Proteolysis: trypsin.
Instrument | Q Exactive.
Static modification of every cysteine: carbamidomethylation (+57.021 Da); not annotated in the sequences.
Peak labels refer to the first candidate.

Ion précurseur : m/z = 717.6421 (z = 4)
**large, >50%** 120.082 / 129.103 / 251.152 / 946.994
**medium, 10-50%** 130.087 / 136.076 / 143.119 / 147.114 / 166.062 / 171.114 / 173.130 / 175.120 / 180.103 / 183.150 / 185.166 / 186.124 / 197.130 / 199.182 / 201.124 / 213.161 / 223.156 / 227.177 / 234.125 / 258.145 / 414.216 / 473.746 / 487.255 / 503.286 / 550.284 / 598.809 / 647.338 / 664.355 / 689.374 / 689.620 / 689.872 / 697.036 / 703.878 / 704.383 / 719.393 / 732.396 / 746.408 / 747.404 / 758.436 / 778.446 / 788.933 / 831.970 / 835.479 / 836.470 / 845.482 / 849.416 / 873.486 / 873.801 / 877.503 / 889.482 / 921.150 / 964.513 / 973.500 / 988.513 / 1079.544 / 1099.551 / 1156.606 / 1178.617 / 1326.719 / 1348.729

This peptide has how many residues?
Its length is 25 residues.

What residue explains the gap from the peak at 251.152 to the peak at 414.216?
A gap of 163.064 fits tyrosine (Y), residue mass 163.063.

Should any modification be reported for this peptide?
Modifications to report: none.

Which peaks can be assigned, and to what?
147.11 [y1] | 503.29 [y4] | 778.45 [y6] | 835.48 [y7] | 964.51 [y8] | 1079.54 [y9] | 1178.62 [y10] | 1348.73 [y12] | 836.47 [y15^2] | 689.37 [y24^4] | 251.15 [b2] | 414.22 [b3] | 1099.55 [b9] | 550.28 [b9^2] | 598.81 [b10^2] | 647.34 [b11^2] | 703.88 [b12^2] | 788.93 [b14^2] | 845.48 [b15^2] | 746.41 [b20^3] | 129.10 [y1-H2O] | 130.09 [y1-NH3] | 258.15 [y2-NH3] | 223.16 [a2] | 143.12 [internal-IG-CO] | 171.11 [internal-IG] | 185.17 [internal-LV-CO] | 199.18 [internal-II-CO] | 213.16 [internal-LV] | 227.18 [internal-II] | 120.08 [immonium F] | 136.08 [immonium Y] | 689.62 [y24^4+i] | 689.87 [y24^4+2i] | 704.38 [b12^2+i]

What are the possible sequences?
* LHYVDSDRIPPIIGLVDEGFKVEQK (99%)